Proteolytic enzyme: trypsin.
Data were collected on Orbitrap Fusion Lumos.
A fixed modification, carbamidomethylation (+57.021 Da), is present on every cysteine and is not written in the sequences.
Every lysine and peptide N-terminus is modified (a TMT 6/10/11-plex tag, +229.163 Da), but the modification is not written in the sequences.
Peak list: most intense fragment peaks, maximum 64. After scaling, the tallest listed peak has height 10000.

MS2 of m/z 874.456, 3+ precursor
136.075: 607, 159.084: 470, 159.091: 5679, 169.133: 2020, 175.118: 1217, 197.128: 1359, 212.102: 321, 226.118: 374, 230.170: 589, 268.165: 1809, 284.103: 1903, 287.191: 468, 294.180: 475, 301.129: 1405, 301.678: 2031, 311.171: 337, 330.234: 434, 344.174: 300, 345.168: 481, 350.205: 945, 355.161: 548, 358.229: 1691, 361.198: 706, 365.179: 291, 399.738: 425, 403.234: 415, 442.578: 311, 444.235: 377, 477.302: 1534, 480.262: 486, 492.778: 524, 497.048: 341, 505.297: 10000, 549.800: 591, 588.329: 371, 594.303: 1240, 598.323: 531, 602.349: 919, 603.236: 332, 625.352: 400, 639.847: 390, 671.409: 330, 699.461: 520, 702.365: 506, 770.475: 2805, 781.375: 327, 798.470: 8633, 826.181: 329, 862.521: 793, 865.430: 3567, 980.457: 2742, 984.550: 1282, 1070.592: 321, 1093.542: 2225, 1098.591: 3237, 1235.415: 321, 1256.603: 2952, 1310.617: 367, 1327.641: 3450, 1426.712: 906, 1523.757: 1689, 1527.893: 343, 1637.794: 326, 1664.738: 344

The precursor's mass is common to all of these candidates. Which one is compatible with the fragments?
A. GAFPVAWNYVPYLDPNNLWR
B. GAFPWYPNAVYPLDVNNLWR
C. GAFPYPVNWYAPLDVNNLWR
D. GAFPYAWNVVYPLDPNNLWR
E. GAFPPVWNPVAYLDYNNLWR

E, namely GAFPPVWNPVAYLDYNNLWR. Looking at matched b and y ions, we get 8 for A, 8 for B, 8 for C, 8 for D and 19 for E.

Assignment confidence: 99%
What each peak is: 175.12: y1, 361.20: y2, 588.33: y4, 702.37: y5, 865.43: y6, 980.46: y7, 1093.54: y8, 1256.60: y9, 1327.64: y10, 1426.71: y11, 1523.76: y12, 1637.79: y13, 287.19: b1, 358.23: b2, 505.30: b3, 602.35: b4, 798.47: b6, 984.55: b7, 1098.59: b8, 344.17: y2-NH3, 1310.62: y10-NH3, 330.23: a2, 477.30: a3, 770.48: a6, 1070.59: a8, 169.13: int. PV-CO, 197.13: int. PV, 212.10: int. NP, 268.17: int. PVA, 294.18: int. PPV, 301.13: int. WN, 311.17: int. NPV, 480.26: int. PPVW, 594.30: int. PPVWN, 136.08: immonium Y, 159.09: immonium W, 230.17: tag ion